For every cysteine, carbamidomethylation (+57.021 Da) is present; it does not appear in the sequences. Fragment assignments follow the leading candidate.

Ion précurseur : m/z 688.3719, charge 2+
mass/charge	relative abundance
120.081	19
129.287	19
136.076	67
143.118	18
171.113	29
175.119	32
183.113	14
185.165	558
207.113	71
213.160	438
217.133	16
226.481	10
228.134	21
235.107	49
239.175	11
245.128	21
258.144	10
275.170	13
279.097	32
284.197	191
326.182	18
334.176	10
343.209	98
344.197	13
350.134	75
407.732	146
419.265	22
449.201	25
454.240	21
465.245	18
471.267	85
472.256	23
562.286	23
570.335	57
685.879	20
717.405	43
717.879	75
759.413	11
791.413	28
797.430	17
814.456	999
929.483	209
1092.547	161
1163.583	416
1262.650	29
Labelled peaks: 120.08 = imm(F) | 136.08 = imm(Y) | 143.12 = internal VA-CO | 171.11 = internal VA | 175.12 = y1+ | 185.17 = a2+ | 207.11 = internal AY-CO | 213.16 = b2+ | 217.13 = internal PF-CO | 228.13 = internal VQ | 235.11 = internal AY | 245.13 = internal PF | 279.10 = internal YD | 284.20 = b3+ | 326.18 = y3-NH3+ | 334.18 = internal VAY | 343.21 = y3+ | 344.20 = internal PFV | 350.13 = internal AYD | 407.73 = y7++ | 449.20 = internal VAYD | 454.24 = y4-NH3+ | 465.25 = y8++ | 471.27 = y4+ | 472.26 = internal PFVQ | 562.29 = b5+ | 570.34 = y5+ | 717.41 = y6+ | 797.43 = y7-NH3+ | 814.46 = y7+ | 929.48 = y8+ | 1092.55 = y9+ | 1163.58 = y10+ | 1262.65 = y11+
Proposed peptide: IVAYDPFVQPAR
Estimated confidence: confident
Next best: none found
Chemical formula: C65H98N16O17
Calculated mass: 1374.7296 Da
Precursor error: -0.2 ppm
Share of listed intensity explained: 95%
Cleavages seen: 10 of 11
Stretches of unproven order: P10-A11

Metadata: Digest: trypsin. Instrument = Orbitrap Exploris 480; fragmentation = HCD.